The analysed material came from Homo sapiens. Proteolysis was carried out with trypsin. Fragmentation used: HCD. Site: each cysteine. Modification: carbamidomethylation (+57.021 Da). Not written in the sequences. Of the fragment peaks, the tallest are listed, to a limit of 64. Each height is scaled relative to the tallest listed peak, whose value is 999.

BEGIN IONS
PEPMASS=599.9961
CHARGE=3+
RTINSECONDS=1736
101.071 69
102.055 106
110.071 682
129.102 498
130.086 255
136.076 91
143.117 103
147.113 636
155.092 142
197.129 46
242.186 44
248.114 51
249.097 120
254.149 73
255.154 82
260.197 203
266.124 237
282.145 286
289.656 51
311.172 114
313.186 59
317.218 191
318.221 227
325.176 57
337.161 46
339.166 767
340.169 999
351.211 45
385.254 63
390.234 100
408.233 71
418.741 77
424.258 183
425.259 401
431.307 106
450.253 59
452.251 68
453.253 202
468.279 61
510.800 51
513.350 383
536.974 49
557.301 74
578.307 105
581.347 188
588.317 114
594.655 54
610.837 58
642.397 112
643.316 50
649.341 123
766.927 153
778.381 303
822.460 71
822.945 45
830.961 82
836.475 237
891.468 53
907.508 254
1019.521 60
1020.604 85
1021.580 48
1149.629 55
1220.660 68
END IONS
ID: HQALQAEIAGHEPRIK
Estimated confidence: secure, 99%
Runners-up: nothing close
Chemical formula: C78H128N26O23 | Theoretical neutral mass: 1796.9646 Da | Precursor error: +1.1 ppm | Matched intensity: 53% | Bond coverage: 14 of 15 | Measured neutral mass: 1796.966 Da | Residues whose order the peaks leave open: P13-R14
Peaks accounted for: 110.071 imm. H, 147.113 y1, 129.102 y1-H2O, 513.350 y4, 778.381 b7, 130.086 y1-NH3, 907.508 y8, 266.124 b2, 836.475 y7, 260.197 y2, 766.927 y14²⁺, 649.341 b6, 249.097 b2-NH3, 642.397 y5, 102.055 imm. E, 578.307 b5, 390.234 y6²⁺, 1020.604 y9, 830.961 y15²⁺, 418.741 y7²⁺, 101.071 imm. Q, 1220.660 y11, 1019.521 b10, 450.253 b4, 313.186 y5-NH3²⁺, 610.837 y11²⁺, 325.176 b6²⁺, 1149.629 y10, 891.468 b8, 289.656 b5²⁺, 248.114 b2-H2O, 510.800 y9²⁺, 643.316 b12²⁺, 337.161 b3, 242.186 y2-H2O